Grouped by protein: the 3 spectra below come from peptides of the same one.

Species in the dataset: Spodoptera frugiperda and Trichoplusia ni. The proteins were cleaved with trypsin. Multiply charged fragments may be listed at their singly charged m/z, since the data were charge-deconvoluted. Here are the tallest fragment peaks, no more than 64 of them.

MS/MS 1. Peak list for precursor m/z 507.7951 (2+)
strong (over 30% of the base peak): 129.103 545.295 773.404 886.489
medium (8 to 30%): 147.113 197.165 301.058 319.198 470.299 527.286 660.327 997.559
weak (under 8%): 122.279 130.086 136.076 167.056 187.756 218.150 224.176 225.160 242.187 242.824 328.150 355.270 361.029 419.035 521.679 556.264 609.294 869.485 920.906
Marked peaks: 147.113 is y1+ +K, 218.150 is y2+ +A, 319.198 is y3+ +T, 545.295 is y5+ +PE, 660.327 is y6+ +D, 773.404 is y7+ +I, 886.489 is y8+ +I, 242.187 is b2+ +KI, 355.270 is b3+ +I, 470.299 is b4+ +D, 129.103 is y1-H2O+, 130.086 is y1-NH3+, 527.286 is y5-H2O+, 224.176 is b2-H2O+, 225.160 is b2-NH3+, 328.150 is internal-PET
ID: KIIDPETAK
Certainty: confident
Other contenders: n/a

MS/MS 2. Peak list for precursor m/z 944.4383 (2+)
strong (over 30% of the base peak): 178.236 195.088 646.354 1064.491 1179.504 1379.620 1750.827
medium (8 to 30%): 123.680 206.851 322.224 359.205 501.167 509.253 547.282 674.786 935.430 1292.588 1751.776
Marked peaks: 359.205 is y3+ +PSR, 547.282 is y5+ +ST, 646.354 is y6+ +V, 1064.491 is y10+, 1179.504 is y11+ +D, 1292.588 is y12+ +L, 1379.620 is y13+ +S, 1750.827 is y17+, 195.088 is b2+ +HG, 509.253 is b5+ +SNL, 935.430 is prec-H2O++
ID: HGSNLSLDSTDDVSTPSR
Certainty: confident
Other contenders: n/a

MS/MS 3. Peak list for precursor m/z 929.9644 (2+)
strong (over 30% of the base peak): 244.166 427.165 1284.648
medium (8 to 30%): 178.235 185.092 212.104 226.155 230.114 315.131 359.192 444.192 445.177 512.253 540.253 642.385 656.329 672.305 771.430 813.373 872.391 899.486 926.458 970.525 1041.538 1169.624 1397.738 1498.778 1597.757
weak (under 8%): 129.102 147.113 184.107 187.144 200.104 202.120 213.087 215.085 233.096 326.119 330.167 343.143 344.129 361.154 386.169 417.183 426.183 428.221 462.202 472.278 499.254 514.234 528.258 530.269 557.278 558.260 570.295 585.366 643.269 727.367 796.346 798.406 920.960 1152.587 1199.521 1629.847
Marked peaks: 147.113 is y1+ +K, 244.166 is y2+ +P, 359.192 is y3+ +D, 472.278 is y4+ +I, 585.366 is y5+ +L, 642.385 is y6+ +G, 771.430 is y7+ +E, 899.486 is y8+ +Q, 970.525 is y9+ +A, 1169.624 is y11+ +QA, 1284.648 is y12+ +D, 1397.738 is y13+ +I, 1498.778 is y14+ +T, 1629.847 is y15+ +M, 230.114 is b2+ +QT, 361.154 is b3+ +M, 462.202 is b4+ +T, 129.102 is y1-H2O+, 226.155 is y2-H2O+, 1152.587 is y11-NH3+, 212.104 is b2-H2O+, 213.087 is b2-NH3+, 343.143 is b3-H2O+, 344.129 is b3-NH3+, 444.192 is b4-H2O+, 445.177 is b4-NH3+, 557.278 is b5-H2O+, 558.260 is b5-NH3+, 672.305 is b6-H2O+, 872.391 is b8-NH3+, 1199.521 is b11-H2O+, 1597.757 is b15-H2O+, 202.120 is a2+, 920.960 is prec-H2O++, 200.104 is internal-QA, 215.085 is internal-TM-H2O, 233.096 is internal-TM, 315.131 is internal-DQA, 330.167 is internal-TID, 386.169 is internal-DQAA
ID: QTMTIDQAAQEGLIDPK
Certainty: confident
Other contenders: n/a

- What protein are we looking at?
  Uncharacterized protein LOC113494126 isoform X1 (LOC113494126, A0A7E5VIJ3, Trichoplusia ni).